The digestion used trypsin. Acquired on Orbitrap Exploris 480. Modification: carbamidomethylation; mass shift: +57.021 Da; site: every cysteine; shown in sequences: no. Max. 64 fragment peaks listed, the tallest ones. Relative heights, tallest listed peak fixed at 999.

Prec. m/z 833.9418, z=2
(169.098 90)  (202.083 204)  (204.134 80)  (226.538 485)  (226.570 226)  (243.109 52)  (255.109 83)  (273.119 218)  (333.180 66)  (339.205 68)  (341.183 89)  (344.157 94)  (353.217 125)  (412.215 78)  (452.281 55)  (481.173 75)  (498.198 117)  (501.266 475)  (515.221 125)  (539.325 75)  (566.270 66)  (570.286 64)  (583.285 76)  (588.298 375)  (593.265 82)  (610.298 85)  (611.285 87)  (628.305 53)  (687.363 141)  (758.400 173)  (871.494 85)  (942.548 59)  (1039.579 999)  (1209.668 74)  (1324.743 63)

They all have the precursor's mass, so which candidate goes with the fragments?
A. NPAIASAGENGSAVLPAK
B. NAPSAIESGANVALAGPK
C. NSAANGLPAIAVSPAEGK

C, sequence NSAANGLPAIAVSPAEGK. The b and y ions that match come to 0 for A, 0 for B and 14 for C.

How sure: 99%
Fragment ions: 204.13 [y(2)] | 333.18 [y(3)] | 501.27 [y(5)] | 588.30 [y(6)] | 687.36 [y(7)] | 758.40 [y(8)] | 871.49 [y(9)] | 1039.58 [y(11)] | 1209.67 [y(13)] | 202.08 [b(2)] | 273.12 [b(3)] | 344.16 [b(4)] | 515.22 [b(6)] | 628.31 [b(7)] | 570.29 [y(6)-H2O] | 255.11 [b(3)-H2O] | 498.20 [b(6)-NH3] | 610.30 [b(7)-H2O] | 611.29 [b(7)-NH3] | 169.10 [int PA] | 243.11 [int ANG] | 339.21 [int GLPA] | 353.22 [int PAIA]